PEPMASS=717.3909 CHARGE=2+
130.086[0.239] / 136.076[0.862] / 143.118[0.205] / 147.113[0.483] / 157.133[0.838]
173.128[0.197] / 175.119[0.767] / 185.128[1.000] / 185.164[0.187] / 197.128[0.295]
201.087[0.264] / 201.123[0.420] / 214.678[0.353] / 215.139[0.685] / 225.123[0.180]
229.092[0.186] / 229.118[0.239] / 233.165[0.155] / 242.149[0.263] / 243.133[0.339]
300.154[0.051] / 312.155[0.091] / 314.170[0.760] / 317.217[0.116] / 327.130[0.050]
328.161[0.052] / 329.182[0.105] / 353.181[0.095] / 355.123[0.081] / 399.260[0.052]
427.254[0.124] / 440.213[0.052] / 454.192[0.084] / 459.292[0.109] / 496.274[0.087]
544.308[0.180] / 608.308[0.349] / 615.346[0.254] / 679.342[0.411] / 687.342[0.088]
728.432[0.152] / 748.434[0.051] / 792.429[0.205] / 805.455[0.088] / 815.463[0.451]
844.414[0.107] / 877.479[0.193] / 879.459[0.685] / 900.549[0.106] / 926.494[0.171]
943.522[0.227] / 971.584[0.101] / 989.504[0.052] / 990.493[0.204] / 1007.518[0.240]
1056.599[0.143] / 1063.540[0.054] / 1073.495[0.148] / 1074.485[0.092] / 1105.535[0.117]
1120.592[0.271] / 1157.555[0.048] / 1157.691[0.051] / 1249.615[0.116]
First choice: LAELQSLAGSM[+15.9949]GLK
Assignment confidence: 0.99
Mods: oxidation on M11; Elemental formula: C61H108N16O21S; Matched intensity: 51%; Bond coverage: 9 of 13; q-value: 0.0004
Peak annotations:
130.086[0.239] "y1-17" / 136.076[0.862] "unassigned" / 143.118[0.205] "unassigned" / 147.113[0.483] "y1" / 157.133[0.838] "a2"
173.128[0.197] "unassigned" / 175.119[0.767] "unassigned" / 185.128[1.000] "b2" / 185.164[0.187] "unassigned" / 197.128[0.295] "unassigned"
201.087[0.264] "unassigned" / 201.123[0.420] "unassigned" / 214.678[0.353] "unassigned" / 215.139[0.685] "unassigned" / 225.123[0.180] "unassigned"
229.092[0.186] "unassigned" / 229.118[0.239] "unassigned" / 233.165[0.155] "unassigned" / 242.149[0.263] "int LAG" / 243.133[0.339] "unassigned"
300.154[0.051] "unassigned" / 312.155[0.091] "unassigned" / 314.170[0.760] "b3" / 317.217[0.116] "y3" / 327.130[0.050] "unassigned"
328.161[0.052] "unassigned" / 329.182[0.105] "int LQS" / 353.181[0.095] "unassigned" / 355.123[0.081] "unassigned" / 399.260[0.052] "a4"
427.254[0.124] "b4" / 440.213[0.052] "unassigned" / 454.192[0.084] "unassigned" / 459.292[0.109] "unassigned" / 496.274[0.087] "unassigned"
544.308[0.180] "y6-64" / 608.308[0.349] "y6" / 615.346[0.254] "y7-64" / 679.342[0.411] "y7" / 687.342[0.088] "unassigned"
728.432[0.152] "y8-64" / 748.434[0.051] "unassigned" / 792.429[0.205] "y8" / 805.455[0.088] "unassigned" / 815.463[0.451] "y9-64"
844.414[0.107] "unassigned" / 877.479[0.193] "unassigned" / 879.459[0.685] "y9" / 900.549[0.106] "unassigned" / 926.494[0.171] "unassigned"
943.522[0.227] "y10-64" / 971.584[0.101] "unassigned" / 989.504[0.052] "y10-18" / 990.493[0.204] "y10-17" / 1007.518[0.240] "y10"
1056.599[0.143] "y11-64" / 1063.540[0.054] "unassigned" / 1073.495[0.148] "unassigned" / 1074.485[0.092] "unassigned" / 1105.535[0.117] "unassigned"
1120.592[0.271] "y11" / 1157.555[0.048] "b12-17" / 1157.691[0.051] "unassigned" / 1249.615[0.116] "unassigned"

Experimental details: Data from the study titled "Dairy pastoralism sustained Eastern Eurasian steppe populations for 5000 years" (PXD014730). Recorded for this sample: organism: Homo sapiens (ancient); material: dental calculus; extract: demineralized, SP3 protein extraction. Proteins were digested with trypsin. Acquisition was done on Q Exactive.